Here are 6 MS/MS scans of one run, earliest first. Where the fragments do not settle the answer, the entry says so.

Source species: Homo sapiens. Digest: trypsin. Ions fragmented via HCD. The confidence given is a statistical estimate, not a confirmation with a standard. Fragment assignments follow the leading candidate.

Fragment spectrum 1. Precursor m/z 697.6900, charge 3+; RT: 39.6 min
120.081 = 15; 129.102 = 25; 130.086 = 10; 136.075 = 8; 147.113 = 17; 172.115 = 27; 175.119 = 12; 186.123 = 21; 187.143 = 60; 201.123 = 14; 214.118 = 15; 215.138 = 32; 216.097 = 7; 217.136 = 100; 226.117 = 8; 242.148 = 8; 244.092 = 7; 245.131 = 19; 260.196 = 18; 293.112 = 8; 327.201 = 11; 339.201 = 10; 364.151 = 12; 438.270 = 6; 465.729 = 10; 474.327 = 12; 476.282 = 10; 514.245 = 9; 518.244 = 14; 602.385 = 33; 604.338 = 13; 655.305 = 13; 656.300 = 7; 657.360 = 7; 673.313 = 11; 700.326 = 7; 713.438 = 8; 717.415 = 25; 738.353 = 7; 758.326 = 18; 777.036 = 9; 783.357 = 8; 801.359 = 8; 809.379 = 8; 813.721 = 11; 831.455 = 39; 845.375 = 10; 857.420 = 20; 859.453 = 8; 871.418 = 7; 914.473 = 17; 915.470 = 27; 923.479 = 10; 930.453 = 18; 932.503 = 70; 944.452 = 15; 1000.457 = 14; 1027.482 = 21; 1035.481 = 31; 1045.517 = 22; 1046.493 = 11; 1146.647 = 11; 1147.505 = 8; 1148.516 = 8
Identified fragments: [(129.102, "y1-18"), (130.086, "y1-17"), (147.113, "y1"), (186.123, "int. GK"), (187.143, "y3^2"), (201.123, "int. VT"), (215.138, "int. TI"), (216.097, "int. TN"), (217.136, "a2"), (242.148, "int. IQ"), (244.092, "int. QD"), (245.131, "b2"), (260.196, "y2"), (474.327, "y4"), (514.245, "b10-18^2"), (602.385, "y6"), (656.300, "b6-17"), (717.415, "y7"), (831.455, "y8"), (845.375, "b8"), (859.453, "y17^2"), (914.473, "y18-18^2"), (915.470, "y9-17"), (923.479, "y18^2"), (932.503, "y9"), (944.452, "b9"), (1027.482, "b10-18")]
Leading candidate: MIQDGKGDVTITNDGATILK selected as M+1, probability 0.90

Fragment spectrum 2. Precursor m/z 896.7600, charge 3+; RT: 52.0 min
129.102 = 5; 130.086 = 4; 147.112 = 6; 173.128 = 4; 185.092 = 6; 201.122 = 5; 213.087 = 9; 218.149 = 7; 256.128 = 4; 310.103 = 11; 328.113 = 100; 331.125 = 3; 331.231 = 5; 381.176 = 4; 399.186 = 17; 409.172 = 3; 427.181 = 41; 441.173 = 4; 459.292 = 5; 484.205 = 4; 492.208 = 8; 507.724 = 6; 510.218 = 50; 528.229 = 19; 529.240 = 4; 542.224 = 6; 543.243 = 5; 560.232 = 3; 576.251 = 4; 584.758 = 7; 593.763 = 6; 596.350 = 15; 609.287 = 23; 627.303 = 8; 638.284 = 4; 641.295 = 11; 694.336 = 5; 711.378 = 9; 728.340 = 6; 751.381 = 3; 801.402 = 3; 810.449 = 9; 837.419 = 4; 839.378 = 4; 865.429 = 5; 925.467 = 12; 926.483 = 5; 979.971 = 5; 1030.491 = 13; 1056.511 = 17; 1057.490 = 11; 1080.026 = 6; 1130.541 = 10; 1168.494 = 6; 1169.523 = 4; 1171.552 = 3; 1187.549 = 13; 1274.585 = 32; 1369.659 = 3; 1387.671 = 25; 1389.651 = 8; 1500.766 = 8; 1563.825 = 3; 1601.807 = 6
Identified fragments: [(129.102, "y1-18"), (130.086, "y1-17"), (147.112, "y1"), (201.122, "y2-17"), (218.149, "y2"), (331.125, "int. TND"), (331.231, "y3"), (459.292, "y4"), (596.350, "y5"), (694.336, "y12^2"), (711.378, "y6"), (801.402, "y14^2"), (810.449, "y7"), (865.429, "y16^2"), (925.467, "y8"), (979.971, "y18^2"), (1030.491, "y19^2"), (1056.511, "y9"), (1080.026, "y20^2"), (1130.541, "y21^2"), (1187.549, "y10"), (1274.585, "y11"), (1369.659, "y12-18"), (1387.671, "y12"), (1500.766, "y13"), (1601.807, "y14")]
Leading candidate: [+42.0106]-DGDVTVTNDGATILSMMDVDHQIAK, probability 0.90

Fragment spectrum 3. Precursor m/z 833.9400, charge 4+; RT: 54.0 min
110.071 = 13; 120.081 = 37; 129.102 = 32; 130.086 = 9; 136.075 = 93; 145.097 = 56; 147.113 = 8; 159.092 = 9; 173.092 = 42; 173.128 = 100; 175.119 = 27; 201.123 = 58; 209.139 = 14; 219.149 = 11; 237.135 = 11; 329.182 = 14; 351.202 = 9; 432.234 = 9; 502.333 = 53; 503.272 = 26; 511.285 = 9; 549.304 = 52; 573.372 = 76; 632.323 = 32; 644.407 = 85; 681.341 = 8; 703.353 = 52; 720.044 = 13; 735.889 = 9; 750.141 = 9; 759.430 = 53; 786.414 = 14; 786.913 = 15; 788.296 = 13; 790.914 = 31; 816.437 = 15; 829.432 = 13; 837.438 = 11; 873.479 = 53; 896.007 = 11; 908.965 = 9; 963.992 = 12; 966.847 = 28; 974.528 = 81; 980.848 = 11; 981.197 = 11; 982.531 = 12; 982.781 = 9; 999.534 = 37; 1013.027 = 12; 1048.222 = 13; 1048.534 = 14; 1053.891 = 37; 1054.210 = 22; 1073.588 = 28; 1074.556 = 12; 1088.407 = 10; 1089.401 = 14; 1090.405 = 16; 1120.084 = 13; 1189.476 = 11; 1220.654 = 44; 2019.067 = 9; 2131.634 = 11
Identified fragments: [(110.071, "imm. H"), (120.081, "imm. F"), (136.075, "imm. Y"), (145.097, "a2"), (173.092, "b2"), (173.128, "int. VT-28"), (175.119, "y1"), (201.123, "int. VT"), (502.333, "y4"), (573.372, "y5"), (644.407, "y6"), (759.430, "y7"), (829.432, "prec-17^4"), (873.479, "y8"), (974.528, "y9"), (999.534, "y27^3"), (1053.891, "y28^3"), (1073.588, "y10"), (1220.654, "y11")]
Leading candidate: TAYGPNGMNKMVINHLEKLFVTNDAATILR selected as M+1, probability 0.75; alternatively TAYGPN[+0.9840]GMNKMVINHLEKLFVTNDAATILR, probability 0.10

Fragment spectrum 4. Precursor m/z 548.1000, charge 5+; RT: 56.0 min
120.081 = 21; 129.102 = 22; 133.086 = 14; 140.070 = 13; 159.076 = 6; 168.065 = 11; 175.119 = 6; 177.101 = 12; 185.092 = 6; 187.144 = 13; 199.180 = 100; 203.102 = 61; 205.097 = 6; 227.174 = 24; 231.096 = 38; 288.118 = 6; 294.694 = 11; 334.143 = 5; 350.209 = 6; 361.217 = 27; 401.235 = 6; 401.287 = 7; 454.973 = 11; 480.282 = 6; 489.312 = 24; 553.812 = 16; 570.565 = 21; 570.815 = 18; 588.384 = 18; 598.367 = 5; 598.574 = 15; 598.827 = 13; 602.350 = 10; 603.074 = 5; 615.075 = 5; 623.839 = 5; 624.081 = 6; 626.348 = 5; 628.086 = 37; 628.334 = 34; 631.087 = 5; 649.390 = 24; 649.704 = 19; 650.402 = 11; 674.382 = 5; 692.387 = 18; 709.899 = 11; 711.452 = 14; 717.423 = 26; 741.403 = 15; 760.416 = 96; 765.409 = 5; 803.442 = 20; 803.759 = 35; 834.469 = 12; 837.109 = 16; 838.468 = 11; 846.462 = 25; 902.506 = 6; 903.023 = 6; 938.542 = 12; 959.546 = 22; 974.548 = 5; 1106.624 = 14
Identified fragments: [(120.081, "imm. F"), (175.119, "y1"), (177.101, "int. GF-28"), (199.180, "a2"), (203.102, "int. TE-28"), (205.097, "int. GF"), (227.174, "b2"), (231.096, "int. TE"), (288.118, "int. TEG"), (294.694, "y5^2"), (350.209, "y6-18^2"), (361.217, "y3"), (480.282, "y8^2"), (489.312, "y4"), (553.812, "y9^2"), (588.384, "y5"), (674.382, "y11^2"), (692.387, "y18^3"), (709.899, "y12^2"), (717.423, "y6"), (741.403, "y19^3"), (760.416, "y20^3"), (803.442, "y21^3"), (837.109, "y22^3"), (838.468, "y14^2"), (846.462, "y7"), (902.506, "y15^2"), (959.546, "y8"), (1106.624, "y9")]
Leading candidate: IITEGFEAAKEKALQFLEEVKVSR selected as M+1, probability 0.90

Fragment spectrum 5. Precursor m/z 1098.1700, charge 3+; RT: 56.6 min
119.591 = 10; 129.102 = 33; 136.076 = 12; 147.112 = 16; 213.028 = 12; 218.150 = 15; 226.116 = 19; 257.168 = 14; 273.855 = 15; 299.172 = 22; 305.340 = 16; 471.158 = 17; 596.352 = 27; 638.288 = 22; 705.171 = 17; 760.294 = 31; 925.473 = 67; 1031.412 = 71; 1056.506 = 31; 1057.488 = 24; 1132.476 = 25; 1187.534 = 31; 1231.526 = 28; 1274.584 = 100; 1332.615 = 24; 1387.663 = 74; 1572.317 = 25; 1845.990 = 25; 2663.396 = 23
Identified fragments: [(129.102, "y1-18"), (147.112, "y1"), (218.150, "y2"), (596.352, "y5"), (925.473, "y8"), (1056.506, "y9"), (1187.534, "y10"), (1274.584, "y11"), (1387.663, "y12")]
Leading candidate: [+42.0106]-MMVDKDGDVTVTNDGATILSMMDVDHQIAK, probability 0.90

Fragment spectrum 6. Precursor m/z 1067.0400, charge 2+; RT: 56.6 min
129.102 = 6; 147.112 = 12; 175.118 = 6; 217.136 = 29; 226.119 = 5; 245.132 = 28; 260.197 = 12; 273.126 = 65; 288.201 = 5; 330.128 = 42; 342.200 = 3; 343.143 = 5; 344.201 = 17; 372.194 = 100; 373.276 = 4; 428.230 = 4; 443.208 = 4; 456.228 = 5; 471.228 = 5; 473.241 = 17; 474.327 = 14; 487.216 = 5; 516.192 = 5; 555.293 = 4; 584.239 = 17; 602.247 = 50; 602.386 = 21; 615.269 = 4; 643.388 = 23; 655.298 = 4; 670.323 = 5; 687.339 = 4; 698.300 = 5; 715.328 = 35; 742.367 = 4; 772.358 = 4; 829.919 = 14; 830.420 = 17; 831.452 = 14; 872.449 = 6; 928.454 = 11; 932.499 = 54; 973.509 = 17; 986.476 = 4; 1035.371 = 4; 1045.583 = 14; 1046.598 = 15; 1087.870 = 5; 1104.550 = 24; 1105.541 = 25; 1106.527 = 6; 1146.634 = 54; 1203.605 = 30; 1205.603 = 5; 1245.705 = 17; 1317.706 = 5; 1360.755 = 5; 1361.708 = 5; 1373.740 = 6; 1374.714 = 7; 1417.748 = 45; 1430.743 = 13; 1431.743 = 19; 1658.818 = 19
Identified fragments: [(129.102, "y1-18"), (147.112, "y1"), (260.197, "y2"), (373.276, "y3"), (474.327, "y4"), (602.386, "y6"), (831.452, "y8"), (928.454, "b18-18^2"), (932.499, "y9"), (1045.583, "y10"), (1146.634, "y11"), (1245.705, "y12"), (1417.748, "y14")]
Leading candidate: [+43.0058]-MIQDGKGDVTITNDGATILK, probability 0.60; alternatively MIQDGK[+43.0058]GDVTITNDGATILK, probability 0.40
The site of the modification is ambiguous.